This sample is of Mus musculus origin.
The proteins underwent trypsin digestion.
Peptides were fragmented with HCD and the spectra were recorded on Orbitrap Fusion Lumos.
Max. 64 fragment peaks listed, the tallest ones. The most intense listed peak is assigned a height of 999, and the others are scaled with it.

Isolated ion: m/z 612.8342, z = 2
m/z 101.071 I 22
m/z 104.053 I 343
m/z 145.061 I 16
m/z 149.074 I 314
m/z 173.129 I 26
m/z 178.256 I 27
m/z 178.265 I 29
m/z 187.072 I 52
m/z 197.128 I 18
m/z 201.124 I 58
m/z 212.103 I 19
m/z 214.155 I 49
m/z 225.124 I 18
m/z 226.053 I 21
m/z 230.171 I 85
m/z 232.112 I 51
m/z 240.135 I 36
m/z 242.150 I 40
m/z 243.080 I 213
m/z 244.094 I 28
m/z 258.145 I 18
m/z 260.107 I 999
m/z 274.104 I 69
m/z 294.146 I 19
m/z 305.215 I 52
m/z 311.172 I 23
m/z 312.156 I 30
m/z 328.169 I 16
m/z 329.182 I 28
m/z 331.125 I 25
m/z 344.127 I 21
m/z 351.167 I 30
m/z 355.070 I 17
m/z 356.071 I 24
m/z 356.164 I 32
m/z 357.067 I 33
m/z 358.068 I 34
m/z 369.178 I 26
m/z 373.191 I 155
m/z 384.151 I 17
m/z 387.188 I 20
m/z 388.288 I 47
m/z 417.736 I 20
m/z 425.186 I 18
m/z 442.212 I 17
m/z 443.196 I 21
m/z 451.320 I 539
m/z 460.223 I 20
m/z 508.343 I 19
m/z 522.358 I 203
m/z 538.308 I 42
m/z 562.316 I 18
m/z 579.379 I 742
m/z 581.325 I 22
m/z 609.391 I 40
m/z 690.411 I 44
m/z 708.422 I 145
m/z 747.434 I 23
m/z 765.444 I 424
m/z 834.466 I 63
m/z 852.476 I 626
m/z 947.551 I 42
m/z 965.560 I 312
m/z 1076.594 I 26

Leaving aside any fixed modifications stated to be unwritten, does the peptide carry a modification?
Yes, this peptide carries a TMTpro tag on K9.

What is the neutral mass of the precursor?
1223.654 Da, the result of (m/z minus 1.00728) times 2.

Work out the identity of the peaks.
260.11: b2
579.38: y3
852.48: y6
451.32: y1
765.44: y5
104.05: immonium M
965.56: y7
243.08: b2-NH3
522.36: y2
373.19: b3
708.42: y4
274.10: int(SGE)
834.47: y6-H2O
201.12: int(LS)
305.22: whole tag
187.07: int(GE)
232.11: a2
214.16: int(QL-CO)
690.41: y4-H2O
538.31: y8-H2O²⁺
947.55: y7-H2O
242.15: int(QL)
240.14: int(LSG-H2O)
356.16: b3-NH3
244.09: int(GEG)
329.18: int(QLS)
173.13: int(LS-CO)
1076.59: y8-NH3
331.13: int(SGEG)
747.43: y5-H2O
311.17: int(QLS-H2O)
101.07: immonium Q
443.20: b4-NH3
417.74: y6-H2O²⁺
460.22: b4
387.19: int(LSGE)
258.15: int(LSG)
442.21: b4-H2O
145.06: int(SG)

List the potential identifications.
MQLSGEGAK[+304.2071]
Probability correct: 0.99

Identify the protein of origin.
Mitochondrial 2-oxoglutarate/malate carrier protein (Slc25a11, Q9CR62), residues 49 to 57.

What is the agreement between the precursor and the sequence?
Theoretical m/z 612.8325; mass error +2.8 ppm.